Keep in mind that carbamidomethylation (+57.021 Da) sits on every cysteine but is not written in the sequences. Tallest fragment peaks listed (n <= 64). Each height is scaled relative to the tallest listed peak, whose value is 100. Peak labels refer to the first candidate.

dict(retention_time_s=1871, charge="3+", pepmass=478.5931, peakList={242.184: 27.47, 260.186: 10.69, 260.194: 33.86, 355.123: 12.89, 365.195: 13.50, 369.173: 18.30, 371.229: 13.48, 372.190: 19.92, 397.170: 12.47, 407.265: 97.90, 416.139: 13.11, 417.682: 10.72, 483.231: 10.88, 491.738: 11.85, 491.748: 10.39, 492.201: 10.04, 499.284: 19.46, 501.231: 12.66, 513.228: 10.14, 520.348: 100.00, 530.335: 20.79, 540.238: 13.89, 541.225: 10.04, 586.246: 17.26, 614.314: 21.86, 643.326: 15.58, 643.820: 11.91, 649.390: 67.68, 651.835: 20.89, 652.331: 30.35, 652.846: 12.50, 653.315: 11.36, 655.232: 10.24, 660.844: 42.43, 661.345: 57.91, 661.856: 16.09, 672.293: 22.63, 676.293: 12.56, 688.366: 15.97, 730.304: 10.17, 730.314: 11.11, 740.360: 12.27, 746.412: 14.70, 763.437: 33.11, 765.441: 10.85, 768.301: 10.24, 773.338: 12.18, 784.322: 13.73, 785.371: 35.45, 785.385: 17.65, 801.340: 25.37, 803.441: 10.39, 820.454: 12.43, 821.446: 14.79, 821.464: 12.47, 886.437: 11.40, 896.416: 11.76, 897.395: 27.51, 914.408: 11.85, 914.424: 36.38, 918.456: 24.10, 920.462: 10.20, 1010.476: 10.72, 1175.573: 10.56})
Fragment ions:
ion	m/z
y2	260.194
y3	407.265
y4	520.348
y5	649.390
y6	763.437
y7	820.454
y11^2	660.844
b2	242.184
b3	371.229
b4	499.284
b5	614.314
b7	785.385
b8	914.424
y6-NH3	746.412
y7-NH3	803.441
y8-NH3	918.456
y10-NH3	1175.573
y11-H2O^2	651.835
y11-NH3^2	652.331
b6-H2O	653.315
b8-H2O	896.416
b8-NH3	897.395
b9-NH3	1010.476
int(DGNE)	416.139
int(KEQD)	501.231
y11^2+i	661.345
y7+i	821.464
Putative IDs: {"IKEQDGNEIFIK": "99%"}
Modified residues: none
Elemental formula: C64H104N16O21
Cleavages seen: 10 of 11
Source protein: Dihydrolipoyl dehydrogenase (NEF87_001197, A0ABY6HN38)
Position in protein: 135-146
Taxon: Candidatus Lokiarchaeum

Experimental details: The sample was taken from Candidatus Lokiarchaeum ossiferum. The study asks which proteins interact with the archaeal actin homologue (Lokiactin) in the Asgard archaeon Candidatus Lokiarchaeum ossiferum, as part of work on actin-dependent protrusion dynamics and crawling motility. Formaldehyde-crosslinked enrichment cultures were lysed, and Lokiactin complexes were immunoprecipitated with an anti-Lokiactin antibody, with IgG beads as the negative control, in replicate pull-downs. Proteins were cut into peptides with trypsin. Data were collected on timsTOF HT.